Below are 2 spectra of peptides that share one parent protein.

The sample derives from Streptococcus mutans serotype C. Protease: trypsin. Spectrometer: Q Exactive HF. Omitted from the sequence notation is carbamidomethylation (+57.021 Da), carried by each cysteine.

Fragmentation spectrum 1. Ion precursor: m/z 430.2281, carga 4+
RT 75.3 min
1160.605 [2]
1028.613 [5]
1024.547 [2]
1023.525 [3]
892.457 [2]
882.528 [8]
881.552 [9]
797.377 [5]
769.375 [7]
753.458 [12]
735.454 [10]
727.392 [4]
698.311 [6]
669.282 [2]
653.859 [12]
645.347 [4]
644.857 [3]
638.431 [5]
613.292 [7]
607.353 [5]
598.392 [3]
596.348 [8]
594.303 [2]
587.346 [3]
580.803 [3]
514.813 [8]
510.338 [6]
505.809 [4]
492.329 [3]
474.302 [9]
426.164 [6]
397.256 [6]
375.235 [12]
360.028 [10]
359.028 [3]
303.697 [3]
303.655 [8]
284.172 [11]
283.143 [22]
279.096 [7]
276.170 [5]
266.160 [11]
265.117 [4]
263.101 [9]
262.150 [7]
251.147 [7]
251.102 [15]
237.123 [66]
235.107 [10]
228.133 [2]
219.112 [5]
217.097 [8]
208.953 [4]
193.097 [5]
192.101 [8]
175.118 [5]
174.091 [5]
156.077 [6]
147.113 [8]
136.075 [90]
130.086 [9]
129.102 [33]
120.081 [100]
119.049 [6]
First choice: TYFDYFKDKLLHK (confidence 99%)
Peak labels: {"imm. F": 120.081, "y1-H2O": 129.102, "y1-NH3": 130.086, "imm. Y": 136.075, "y1": 147.113, "FD-CO internal": 235.107, "a2": 237.123, "DY-CO internal": 251.102, "LH internal": 251.147, "FD internal": 263.101, "b2": 265.117, "y2-H2O": 266.160, "FK internal": 276.170, "DY internal": 279.096, "y2": 284.172, "y3": 397.256, "YFD internal": 426.164, "y4-H2O": 492.329, "y8-H2O++": 505.809, "y4": 510.338, "y8++": 514.813, "y9-H2O++": 587.346, "y9++": 596.348, "y5": 638.431, "y10-H2O++": 644.857, "y10-NH3++": 645.347, "y10++": 653.859, "y11++": 727.392, "y6-H2O": 735.454, "y6": 753.458, "y7": 881.552, "y8": 1028.613}

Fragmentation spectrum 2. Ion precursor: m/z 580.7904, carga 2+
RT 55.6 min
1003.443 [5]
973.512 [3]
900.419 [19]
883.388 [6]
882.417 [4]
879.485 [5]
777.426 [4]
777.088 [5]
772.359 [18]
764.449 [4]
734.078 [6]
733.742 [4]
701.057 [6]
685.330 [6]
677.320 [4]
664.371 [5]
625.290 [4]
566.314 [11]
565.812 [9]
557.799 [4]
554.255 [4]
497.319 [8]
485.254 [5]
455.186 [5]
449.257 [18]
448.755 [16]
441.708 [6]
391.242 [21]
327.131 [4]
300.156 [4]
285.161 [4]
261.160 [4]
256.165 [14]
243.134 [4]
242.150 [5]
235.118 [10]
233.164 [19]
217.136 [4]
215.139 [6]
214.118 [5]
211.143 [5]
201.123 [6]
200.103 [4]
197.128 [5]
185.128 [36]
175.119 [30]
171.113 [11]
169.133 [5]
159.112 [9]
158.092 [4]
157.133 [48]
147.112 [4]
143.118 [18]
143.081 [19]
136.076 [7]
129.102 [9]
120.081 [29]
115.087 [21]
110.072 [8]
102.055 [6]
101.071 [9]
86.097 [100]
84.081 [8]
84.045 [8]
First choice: FLQSAEFYR (confidence 99%)
Peak labels: {"imm. E-H2O": 84.045, "imm. L/I": 86.097, "imm. Q": 101.071, "imm. E": 102.055, "imm. F": 120.081, "imm. Y": 136.076, "y1-NH3": 158.092, "y1": 175.119, "a2": 233.164, "b2": 261.160, "y7-H2O++": 441.708, "y3": 485.254, "y5": 685.330, "y6": 772.359, "y7-H2O": 882.417, "y7-NH3": 883.388, "y7": 900.419}

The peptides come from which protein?
HlyD family efflux transporter periplasmic adaptor subunit (IGS65_006445, A0AAX1K0S8).

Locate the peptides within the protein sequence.
FLQSAEFYR (5-13), TYFDYFKDKLLHK (285-297).

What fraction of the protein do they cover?
22/300 residues (7%).